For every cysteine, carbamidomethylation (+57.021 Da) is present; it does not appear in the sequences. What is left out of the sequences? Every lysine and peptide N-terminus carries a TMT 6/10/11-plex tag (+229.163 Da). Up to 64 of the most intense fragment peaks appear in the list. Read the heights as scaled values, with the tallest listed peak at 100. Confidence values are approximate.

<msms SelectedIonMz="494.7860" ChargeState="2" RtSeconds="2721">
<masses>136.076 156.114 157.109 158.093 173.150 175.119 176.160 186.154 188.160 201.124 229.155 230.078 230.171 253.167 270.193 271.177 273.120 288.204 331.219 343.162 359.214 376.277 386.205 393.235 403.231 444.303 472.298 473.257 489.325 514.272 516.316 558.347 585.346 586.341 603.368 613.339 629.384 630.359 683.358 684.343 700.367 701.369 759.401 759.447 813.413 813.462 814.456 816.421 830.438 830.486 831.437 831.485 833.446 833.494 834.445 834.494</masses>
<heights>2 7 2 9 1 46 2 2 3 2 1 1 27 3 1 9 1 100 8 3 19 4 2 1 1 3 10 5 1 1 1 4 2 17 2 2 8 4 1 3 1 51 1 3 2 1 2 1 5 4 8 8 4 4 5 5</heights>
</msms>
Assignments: [(175.119, "y1"), (288.204, "y2"), (403.231, "y3"), (516.316, "y4"), (473.257, "b3"), (586.341, "b4"), (701.369, "b5"), (814.456, "b6"), (157.109, "y1-H2O"), (158.093, "y1-NH3"), (270.193, "y2-H2O"), (271.177, "y2-NH3"), (386.205, "y3-NH3"), (683.358, "b5-H2O"), (558.347, "a4"), (230.171, "whole tag")]
Top hit: GGELDLR
Match probability: 75%
Next best: another sequence or form, probability 25%

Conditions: Organism of origin: Mus musculus. Experimental condition: material: spinal cord, Triton X-100 insoluble fraction; extract: 0.5% Triton X-100 insoluble fraction. Peptides were generated by digestion with trypsin. Spectra were acquired on Orbitrap Fusion Lumos.